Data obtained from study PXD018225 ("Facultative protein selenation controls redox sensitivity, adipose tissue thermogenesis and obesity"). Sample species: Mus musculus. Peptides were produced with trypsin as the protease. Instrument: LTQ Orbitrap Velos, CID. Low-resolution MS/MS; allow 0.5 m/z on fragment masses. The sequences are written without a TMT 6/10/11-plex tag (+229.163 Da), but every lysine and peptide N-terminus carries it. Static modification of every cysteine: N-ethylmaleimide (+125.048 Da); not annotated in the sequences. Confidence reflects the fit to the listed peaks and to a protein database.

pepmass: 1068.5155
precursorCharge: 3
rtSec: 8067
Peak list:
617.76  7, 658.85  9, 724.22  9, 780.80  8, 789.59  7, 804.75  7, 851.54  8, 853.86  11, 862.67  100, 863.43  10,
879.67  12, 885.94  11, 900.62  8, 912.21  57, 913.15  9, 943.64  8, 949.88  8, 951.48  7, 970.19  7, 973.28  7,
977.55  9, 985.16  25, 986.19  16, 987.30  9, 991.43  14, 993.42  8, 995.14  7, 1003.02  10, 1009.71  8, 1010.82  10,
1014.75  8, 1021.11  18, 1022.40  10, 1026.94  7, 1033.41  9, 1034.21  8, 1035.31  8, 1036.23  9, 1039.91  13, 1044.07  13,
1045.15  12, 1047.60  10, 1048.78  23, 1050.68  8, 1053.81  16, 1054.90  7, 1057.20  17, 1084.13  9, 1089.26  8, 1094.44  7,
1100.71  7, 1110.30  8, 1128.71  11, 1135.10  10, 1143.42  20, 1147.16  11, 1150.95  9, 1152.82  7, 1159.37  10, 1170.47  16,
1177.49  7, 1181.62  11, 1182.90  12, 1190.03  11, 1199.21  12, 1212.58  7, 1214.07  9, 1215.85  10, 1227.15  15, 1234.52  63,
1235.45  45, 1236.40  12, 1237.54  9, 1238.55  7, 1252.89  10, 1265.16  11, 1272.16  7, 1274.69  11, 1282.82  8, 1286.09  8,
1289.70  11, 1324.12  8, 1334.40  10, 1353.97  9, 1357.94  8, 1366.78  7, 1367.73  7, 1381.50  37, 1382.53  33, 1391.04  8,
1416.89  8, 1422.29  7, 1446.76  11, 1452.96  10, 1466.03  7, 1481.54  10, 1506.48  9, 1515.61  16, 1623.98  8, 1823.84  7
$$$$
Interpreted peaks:
  1234.52 y10
  617.76 y10 2+
  1381.50 y11
  879.67 y14 2+
  1170.47 b9
  1446.76 b11
  780.80 b12 2+
  862.67 b13 2+
  912.21 b14 2+
  1357.94 b21 2+
  1422.29 b22 2+
  1515.61 b24 2+
  1212.58 b18-H2O 2+
  1235.45 y10 M+1
  1382.53 y11 M+1
Sequence: VGVDPDQETYINYVFPCFDSAQSVR
Probability: 60%